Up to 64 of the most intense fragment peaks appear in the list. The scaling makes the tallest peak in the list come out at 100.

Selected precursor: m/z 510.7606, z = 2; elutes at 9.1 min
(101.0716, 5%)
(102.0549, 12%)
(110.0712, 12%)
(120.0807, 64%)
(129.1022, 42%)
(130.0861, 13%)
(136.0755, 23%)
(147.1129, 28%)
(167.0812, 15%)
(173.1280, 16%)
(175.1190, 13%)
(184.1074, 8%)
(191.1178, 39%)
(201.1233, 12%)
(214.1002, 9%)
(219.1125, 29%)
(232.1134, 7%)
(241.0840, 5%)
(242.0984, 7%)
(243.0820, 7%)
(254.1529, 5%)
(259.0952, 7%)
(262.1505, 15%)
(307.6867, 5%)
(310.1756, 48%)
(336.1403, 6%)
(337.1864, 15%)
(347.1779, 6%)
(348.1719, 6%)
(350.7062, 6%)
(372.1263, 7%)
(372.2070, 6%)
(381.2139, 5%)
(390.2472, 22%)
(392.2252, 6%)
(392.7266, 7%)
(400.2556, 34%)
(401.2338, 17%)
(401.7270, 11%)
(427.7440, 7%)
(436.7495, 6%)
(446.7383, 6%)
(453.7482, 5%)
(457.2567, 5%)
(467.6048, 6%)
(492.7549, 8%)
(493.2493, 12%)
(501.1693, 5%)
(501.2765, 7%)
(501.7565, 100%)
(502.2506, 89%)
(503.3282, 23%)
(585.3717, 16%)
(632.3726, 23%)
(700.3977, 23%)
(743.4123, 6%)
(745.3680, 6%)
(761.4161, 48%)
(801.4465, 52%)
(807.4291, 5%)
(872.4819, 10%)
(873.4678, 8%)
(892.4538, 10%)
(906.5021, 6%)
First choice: QMEELKSR, confident
Molecular formula: C41H73N13O15S
Precursor error: -0.3 ppm
Matched intensity: 39%
Bond coverage: 7 of 7
Protein match: Tetratricopeptide TPR_2 repeat protein (Amuc_1943, B2UNP0)
Species: Akkermansia muciniphila
Fragment annotation:
(101.0716, 5%) (a1)
(102.0549, 12%) (imm(E))
(110.0712, 12%) (unassigned)
(120.0807, 64%) (unassigned)
(129.1022, 42%) (unassigned)
(130.0861, 13%) (unassigned)
(136.0755, 23%) (unassigned)
(147.1129, 28%) (unassigned)
(167.0812, 15%) (unassigned)
(173.1280, 16%) (unassigned)
(175.1190, 13%) (y1)
(184.1074, 8%) (unassigned)
(191.1178, 39%) (unassigned)
(201.1233, 12%) (unassigned)
(214.1002, 9%) (unassigned)
(219.1125, 29%) (unassigned)
(232.1134, 7%) (a2)
(241.0840, 5%) (unassigned)
(242.0984, 7%) (b2-H2O)
(243.0820, 7%) (b2-NH3)
(254.1529, 5%) (unassigned)
(259.0952, 7%) (unassigned)
(262.1505, 15%) (y2)
(307.6867, 5%) (y5-H2O(2+))
(310.1756, 48%) (unassigned)
(336.1403, 6%) (unassigned)
(337.1864, 15%) (unassigned)
(347.1779, 6%) (unassigned)
(348.1719, 6%) (unassigned)
(350.7062, 6%) (unassigned)
(372.1263, 7%) (b3-NH3)
(372.2070, 6%) (y6-H2O(2+))
(381.2139, 5%) (y6(2+))
(390.2472, 22%) (y3)
(392.2252, 6%) (unassigned)
(392.7266, 7%) (unassigned)
(400.2556, 34%) (unassigned)
(401.2338, 17%) (unassigned)
(401.7270, 11%) (unassigned)
(427.7440, 7%) (unassigned)
(436.7495, 6%) (unassigned)
(446.7383, 6%) (y7(2+))
(453.7482, 5%) (unassigned)
(457.2567, 5%) (unassigned)
(467.6048, 6%) (unassigned)
(492.7549, 8%) (unassigned)
(493.2493, 12%) (unassigned)
(501.1693, 5%) (b4-NH3)
(501.2765, 7%) (unassigned)
(501.7565, 100%) (precursor-H2O(2+))
(502.2506, 89%) (precursor-NH3(2+))
(503.3282, 23%) (y4)
(585.3717, 16%) (unassigned)
(632.3726, 23%) (y5)
(700.3977, 23%) (unassigned)
(743.4123, 6%) (y6-H2O)
(745.3680, 6%) (unassigned)
(761.4161, 48%) (y6)
(801.4465, 52%) (unassigned)
(807.4291, 5%) (unassigned)
(872.4819, 10%) (unassigned)
(873.4678, 8%) (unassigned)
(892.4538, 10%) (y7)
(906.5021, 6%) (unassigned)

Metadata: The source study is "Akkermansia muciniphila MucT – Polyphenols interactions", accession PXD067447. Organism of origin: Akkermansia muciniphila ATCC BAA-835. Proteolytic enzyme: trypsin. The fragmentation method was HCD, and the measurements were made on Orbitrap Exploris 480.